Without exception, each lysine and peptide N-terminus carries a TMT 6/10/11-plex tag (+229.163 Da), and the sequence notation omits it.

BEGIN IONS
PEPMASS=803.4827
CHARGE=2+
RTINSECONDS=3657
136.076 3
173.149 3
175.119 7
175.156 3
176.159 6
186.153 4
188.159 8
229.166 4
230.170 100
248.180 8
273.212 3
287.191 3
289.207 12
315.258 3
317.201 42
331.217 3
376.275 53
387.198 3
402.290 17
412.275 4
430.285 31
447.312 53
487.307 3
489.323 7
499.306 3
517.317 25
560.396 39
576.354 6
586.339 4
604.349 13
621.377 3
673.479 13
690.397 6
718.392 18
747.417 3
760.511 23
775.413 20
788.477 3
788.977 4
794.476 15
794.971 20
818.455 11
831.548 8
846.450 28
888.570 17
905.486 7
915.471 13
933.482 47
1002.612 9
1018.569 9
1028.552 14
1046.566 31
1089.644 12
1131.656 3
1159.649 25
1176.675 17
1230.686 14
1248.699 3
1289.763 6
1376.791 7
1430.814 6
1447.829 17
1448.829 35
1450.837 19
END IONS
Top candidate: SLSSNGASIIAK, probability 99%
Formula: C64[13C]8H126N16[15N]2O22
Precursor mass error: +0.3 ppm
Explained intensity: 83%
Protein match: GH09039p (anon-WO0140519.106, Q9VA85)
Residues: 132-143
Species: Drosophila melanogaster
Observed mass: 1604.951 Da
Fragment matches: 230.17 tag ion; 289.21 a1; 317.20 b1; 376.28 y1; 402.29 a2; 412.28 b2-H2O; 430.29 b2; 447.31 y2; 489.32 a3; 499.31 b3-H2O; 517.32 b3; 560.40 y3; 576.35 a4; 586.34 b4-H2O; 604.35 b4; 673.48 y4; 690.40 a5; 718.39 b5; 747.42 a6; 760.51 y5; 775.41 b6; 794.48 p-H2O²⁺; 794.97 p-NH3²⁺; 818.46 a7; 831.55 y6; 846.45 b7; 888.57 y7; 905.49 a8; 915.47 b8-H2O; 933.48 b8; 1002.61 y8; 1018.57 a9; 1028.55 b9-H2O; 1046.57 b9; 1089.64 y9; 1131.66 a10; 1159.65 b10; 1176.68 y10; 1230.69 b11; 1289.76 y11

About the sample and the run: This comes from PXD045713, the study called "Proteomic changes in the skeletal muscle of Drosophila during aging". The analysed material came from Drosophila melanogaster. Sample conditions: run type: fraction series; strain: w1118; material: thorax (skeletal muscle), male; mixed conditions: age 1 week and 8 weeks; fraction: 1. Peptides were produced with trypsin as the protease. MS/MS on Orbitrap Fusion, fragmentation by HCD.